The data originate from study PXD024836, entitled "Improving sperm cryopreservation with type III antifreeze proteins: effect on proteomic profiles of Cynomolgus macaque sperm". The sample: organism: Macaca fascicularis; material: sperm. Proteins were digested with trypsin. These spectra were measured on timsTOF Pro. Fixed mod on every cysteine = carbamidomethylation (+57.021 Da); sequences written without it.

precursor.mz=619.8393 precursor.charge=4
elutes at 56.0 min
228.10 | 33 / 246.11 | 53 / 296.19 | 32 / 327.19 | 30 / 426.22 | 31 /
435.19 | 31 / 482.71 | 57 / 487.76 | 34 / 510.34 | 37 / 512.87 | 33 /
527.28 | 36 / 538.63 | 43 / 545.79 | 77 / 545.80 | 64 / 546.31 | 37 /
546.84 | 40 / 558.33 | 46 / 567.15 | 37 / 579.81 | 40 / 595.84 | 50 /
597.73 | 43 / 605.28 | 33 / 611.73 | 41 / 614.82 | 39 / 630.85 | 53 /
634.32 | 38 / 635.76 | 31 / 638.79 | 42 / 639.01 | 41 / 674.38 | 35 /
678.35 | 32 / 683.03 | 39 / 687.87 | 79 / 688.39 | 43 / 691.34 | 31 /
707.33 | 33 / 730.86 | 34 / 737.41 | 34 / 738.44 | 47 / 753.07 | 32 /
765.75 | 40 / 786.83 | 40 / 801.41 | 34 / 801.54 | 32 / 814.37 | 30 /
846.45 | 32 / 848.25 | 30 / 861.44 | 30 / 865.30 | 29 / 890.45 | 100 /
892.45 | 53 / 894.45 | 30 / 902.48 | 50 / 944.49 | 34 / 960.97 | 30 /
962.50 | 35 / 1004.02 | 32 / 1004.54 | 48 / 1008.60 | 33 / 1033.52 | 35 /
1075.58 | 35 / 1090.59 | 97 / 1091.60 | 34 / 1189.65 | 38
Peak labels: 510.34: y4, 545.80: y10++, 630.85: y12++, 674.38: b6, 687.87: y13++, 737.41: y14++, 738.44: y6, 801.41: b16++, 861.44: b17-NH3++, 890.45: b8, 1090.59: y10, 1189.65: y11
Best match: ALFVDKDTIVNAVGASHDIHLLK
Posterior probability: 90%
Modifications: none; Monoisotopic mass: 2475.3486 Da; Precursor error: -8.3 ppm; Backbone bonds with an ion: 10 of 22; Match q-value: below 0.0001; Precursor neutral mass: 2475.328 Da; Order taken from the database: A1-K6, D7-T8, G14-S16, D18-I19, H20-K23